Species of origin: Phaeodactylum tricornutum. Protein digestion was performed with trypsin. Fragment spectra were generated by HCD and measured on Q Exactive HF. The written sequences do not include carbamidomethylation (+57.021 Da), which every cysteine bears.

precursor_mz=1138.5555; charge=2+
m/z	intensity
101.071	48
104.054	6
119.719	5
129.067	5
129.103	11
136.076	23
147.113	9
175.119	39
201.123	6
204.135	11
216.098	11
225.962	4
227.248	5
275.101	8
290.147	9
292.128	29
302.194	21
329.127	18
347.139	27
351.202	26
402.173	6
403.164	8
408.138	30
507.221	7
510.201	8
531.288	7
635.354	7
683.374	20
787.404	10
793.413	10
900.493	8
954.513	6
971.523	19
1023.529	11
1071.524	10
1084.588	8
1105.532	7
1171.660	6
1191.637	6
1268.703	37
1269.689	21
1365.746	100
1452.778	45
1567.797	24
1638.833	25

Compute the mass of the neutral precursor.
2275.096 Da [(m/z − 1.00728) × 2].

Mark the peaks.
- immonium Q, 101.071
- immonium M, 104.054
- immonium Y, 136.076
- y1, 175.119
- internal SL, 201.123
- internal SQ, 216.098
- y2, 290.147
- internal QY, 292.128
- b3-H2O, 329.127
- b3, 347.139
- internal SQYQ, 507.221
- b4, 510.201
- y4, 531.288
- y12++, 683.374
- y6, 787.404
- y7, 900.493
- y8-NH3, 954.513
- y8, 971.523
- y10, 1171.660
- y11, 1268.703
- y12, 1365.746
- y13, 1452.778
- y14, 1567.797
- y15, 1638.833

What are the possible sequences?
MSQYQADSPPSLALQQQIDR - high, 99%

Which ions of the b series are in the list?
b3 and b4.

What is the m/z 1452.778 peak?
The signal at m/z 1452.778 is annotated y13: the last 13 residues (SPPSLALQQQIDR), charge 1+.

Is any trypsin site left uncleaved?
It has none.